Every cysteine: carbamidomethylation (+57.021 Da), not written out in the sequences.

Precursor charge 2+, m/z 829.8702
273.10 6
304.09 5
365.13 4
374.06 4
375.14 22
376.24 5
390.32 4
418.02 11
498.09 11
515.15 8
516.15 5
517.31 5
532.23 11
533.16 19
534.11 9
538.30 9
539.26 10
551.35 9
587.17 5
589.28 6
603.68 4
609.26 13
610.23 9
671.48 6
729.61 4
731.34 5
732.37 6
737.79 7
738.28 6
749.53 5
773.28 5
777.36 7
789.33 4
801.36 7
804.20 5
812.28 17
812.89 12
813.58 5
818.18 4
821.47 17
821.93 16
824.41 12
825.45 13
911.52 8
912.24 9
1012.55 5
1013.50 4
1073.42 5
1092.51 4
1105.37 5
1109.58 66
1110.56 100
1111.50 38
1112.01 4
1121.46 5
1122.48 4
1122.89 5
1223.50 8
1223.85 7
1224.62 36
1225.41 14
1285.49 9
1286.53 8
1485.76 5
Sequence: GQSYNPTSSQAYAER
P(correct): 99%
Mods: none; Formula: C69H103N21O27; Monoisotopic mass: 1657.7332 Da; Precursor error: -4.4 ppm; Source protein: Plastid lipid-associated protein/fibrillin conserved domain-containing protein (AB1Y20_001376, A0AB34K7J2); Species: Prymnesium parvum; Residues the ladder does not order: Q2-S3, S9-Q10, E14-R15
Matched peaks: 273.10 [b_3] | 304.09 [y_2] | 375.14 [y_3] | 376.24 [y_3 13C] | 532.23 [b_5-H2O] | 533.16 [b_5-NH3] | 534.11 [b_5-NH3 13C] | 538.30 [y_4] | 609.26 [y_5] | 731.34 [b_7-NH3] | 801.36 [y_14++] | 824.41 [y_7] | 911.52 [y_8] | 1012.55 [y_9] | 1013.50 [y_9 13C] | 1092.51 [y_10-NH3] | 1109.58 [y_10] | 1121.46 [b_11] | 1122.48 [b_11 13C] | 1223.50 [y_11]

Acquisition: Species: Prymnesium parvum. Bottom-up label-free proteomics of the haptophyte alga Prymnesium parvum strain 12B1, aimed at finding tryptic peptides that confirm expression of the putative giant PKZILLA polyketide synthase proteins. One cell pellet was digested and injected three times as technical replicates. Proteins were digested with trypsin. Recorded with CID fragmentation (instrument: Orbitrap Fusion). Low-resolution MS/MS; allow 0.5 m/z on fragment masses.